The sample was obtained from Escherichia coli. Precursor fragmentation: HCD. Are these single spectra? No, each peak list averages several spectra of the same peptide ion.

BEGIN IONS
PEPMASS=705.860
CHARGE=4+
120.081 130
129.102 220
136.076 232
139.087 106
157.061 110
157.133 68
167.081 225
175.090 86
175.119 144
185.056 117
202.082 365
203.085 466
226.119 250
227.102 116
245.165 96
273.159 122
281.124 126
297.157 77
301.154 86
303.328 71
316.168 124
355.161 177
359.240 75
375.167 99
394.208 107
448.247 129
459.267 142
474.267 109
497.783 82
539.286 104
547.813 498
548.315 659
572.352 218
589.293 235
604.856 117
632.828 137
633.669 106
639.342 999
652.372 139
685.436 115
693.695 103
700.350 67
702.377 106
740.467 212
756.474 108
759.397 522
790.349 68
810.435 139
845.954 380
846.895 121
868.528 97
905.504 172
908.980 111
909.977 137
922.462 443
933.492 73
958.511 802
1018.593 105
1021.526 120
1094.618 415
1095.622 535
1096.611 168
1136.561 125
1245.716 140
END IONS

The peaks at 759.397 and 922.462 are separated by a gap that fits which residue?
The spacing comes out at 163.065. That corresponds to tyrosine (Y), residue mass 163.063.

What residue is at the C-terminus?
Arginine, R.

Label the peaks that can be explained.
y1+ 175.119, y3+ 359.240, y4+ 474.267, y5+ 589.293, y6+ 702.377, y7+ 759.397, y8+ 922.462, y9+ 1021.526, y10+ 1136.561, y11++ 632.828, y14++ 810.435, y15++ 845.954, y16++ 909.977, y17++ 958.511, y17+++ 639.342, internal PQA 297.157, internal PQAEL 539.286, internal PQAELI 652.372, imm(Y) 136.076

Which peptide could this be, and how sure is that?
1. YTADPRSNPQAELIKDVYGIDDALR: 99%

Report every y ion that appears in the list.
y1, y3, y4, y5, y6, y7, y8, y9, y10, y11, y14, y15, y16 and y17.

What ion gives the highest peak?
Ion: y17+++. m/z: 639.342. Corresponds to the last 17 residues (PQAELIKDVYGIDDALR), charge 3+.

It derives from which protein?
Glutamate 5-kinase (proB, P0A7B5), residues 175 to 199.

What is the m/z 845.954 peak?
m/z 845.954 corresponds to y15++, i.e. the last 15 residues (AELIKDVYGIDDALR), charge 2+.